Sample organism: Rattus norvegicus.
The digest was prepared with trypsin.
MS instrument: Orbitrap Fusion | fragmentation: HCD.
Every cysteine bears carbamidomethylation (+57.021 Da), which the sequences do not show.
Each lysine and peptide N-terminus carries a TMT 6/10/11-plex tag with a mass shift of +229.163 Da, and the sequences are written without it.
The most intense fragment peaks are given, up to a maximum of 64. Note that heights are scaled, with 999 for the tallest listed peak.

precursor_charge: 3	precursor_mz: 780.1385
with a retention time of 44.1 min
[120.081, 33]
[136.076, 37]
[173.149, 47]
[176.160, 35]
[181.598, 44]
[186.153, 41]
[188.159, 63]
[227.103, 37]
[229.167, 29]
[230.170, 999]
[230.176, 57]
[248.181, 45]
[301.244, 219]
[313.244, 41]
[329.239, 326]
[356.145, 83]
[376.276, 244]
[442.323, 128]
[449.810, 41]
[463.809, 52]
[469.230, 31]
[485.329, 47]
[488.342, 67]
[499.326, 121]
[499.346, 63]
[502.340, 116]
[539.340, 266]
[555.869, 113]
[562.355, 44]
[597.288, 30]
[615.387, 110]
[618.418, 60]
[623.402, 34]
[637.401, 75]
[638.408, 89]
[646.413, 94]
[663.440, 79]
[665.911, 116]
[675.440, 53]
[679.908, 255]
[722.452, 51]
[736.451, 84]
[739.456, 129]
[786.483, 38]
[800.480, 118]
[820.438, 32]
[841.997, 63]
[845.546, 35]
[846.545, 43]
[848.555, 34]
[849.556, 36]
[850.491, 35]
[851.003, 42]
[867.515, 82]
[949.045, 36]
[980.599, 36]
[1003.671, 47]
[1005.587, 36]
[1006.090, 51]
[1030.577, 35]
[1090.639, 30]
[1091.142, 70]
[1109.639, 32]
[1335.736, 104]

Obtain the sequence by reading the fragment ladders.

Neutral precursor mass: 2337.394 Da, from m/z 780.1385 at charge 3+.

For the y series, read from the C-terminus and start from water plus a proton (19.018):
y1 376.276: +357.258 = K(+229.16)
y2 539.340: +163.064 = Y
y3 638.408: +99.068 = V
y4 739.456: +101.048 = T
y5 867.515: +128.059 = Q
y6 980.599: +113.084 = L/I
y7 1109.639: +129.040 = E
y9 1335.736: +226.097 = perhaps E + P (order unknown)
Difference between MH+ and the last y ion: 1002.66 = a gap that this step does not resolve

From the N-terminus, the b series, with one proton (1.007) as its origin:
b1 329.239: +328.232 = V with the terminal +229.16
b2 442.323: +113.084 = L/I
b3 499.346: +57.023 = G
b4 646.413: +147.067 = F
b5 1003.671: +357.258 = K(+229.16)

What the steps support is VLGFK{226.097}ELQTVYK; they leave the rest open. I and L are not distinguished.

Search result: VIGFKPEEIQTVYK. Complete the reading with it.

PE weighs 226.095, for the gap of 226.097.
Peptide mass: 2337.392 Da (calculated).

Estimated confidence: confident, 99%
Identified fragments: 230.17 is cleaved tag; 329.24 is b1; 539.34 is y2; 679.91 is b8^2; 376.28 is y1; 301.24 is a1; 739.46 is y4; 442.32 is b2; 800.48 is b10^2; 502.34 is b5^2; 615.39 is b7^2; 1335.74 is y9; 646.41 is b4; 638.41 is y3; 736.45 is b9^2; 356.15 is PEE internal; 867.52 is y5; 499.35 is b3; 842.00 is b11-18^2; 618.42 is a4; 675.44 is IGFK internal; 1006.09 is y13^2 isotope; 1003.67 is b5; 562.36 is GFK internal; 851.00 is b11^2; 136.08 is imm Y; 227.10 is PE internal; 949.05 is y12^2; 980.60 is y6; 1005.59 is y13^2; 850.49 is y5-17; 120.08 is imm F; 1109.64 is y7; 469.23 is PEEI internal; 597.29 is PEEIQ internal